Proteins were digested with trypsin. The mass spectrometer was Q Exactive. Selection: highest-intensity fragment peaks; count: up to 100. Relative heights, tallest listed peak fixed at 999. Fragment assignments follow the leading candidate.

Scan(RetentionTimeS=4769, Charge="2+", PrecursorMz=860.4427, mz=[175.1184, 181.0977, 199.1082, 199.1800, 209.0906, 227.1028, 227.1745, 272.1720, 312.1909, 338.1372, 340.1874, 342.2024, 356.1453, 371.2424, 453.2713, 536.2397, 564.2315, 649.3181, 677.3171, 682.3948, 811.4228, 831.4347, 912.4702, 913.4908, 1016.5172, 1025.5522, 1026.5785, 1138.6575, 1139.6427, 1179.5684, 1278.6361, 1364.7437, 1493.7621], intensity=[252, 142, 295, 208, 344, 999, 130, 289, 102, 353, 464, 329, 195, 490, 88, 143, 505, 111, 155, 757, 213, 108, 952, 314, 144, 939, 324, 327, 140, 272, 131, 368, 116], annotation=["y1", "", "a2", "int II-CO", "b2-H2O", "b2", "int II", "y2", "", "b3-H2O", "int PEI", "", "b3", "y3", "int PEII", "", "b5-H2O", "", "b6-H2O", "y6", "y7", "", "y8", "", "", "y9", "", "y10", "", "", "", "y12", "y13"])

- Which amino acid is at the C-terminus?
  Arginine, written R.

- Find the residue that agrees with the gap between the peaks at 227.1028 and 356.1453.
  Subtraction gives 129.0425, which matches the residue mass of glutamate (E) (129.0426).

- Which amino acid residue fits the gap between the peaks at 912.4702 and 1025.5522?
  Subtraction gives 113.0820, which matches the residue mass of leucine or isoleucine (L/I) (113.0841).

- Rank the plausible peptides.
  EPEPEIITEPVDVPR
Reliability: 99%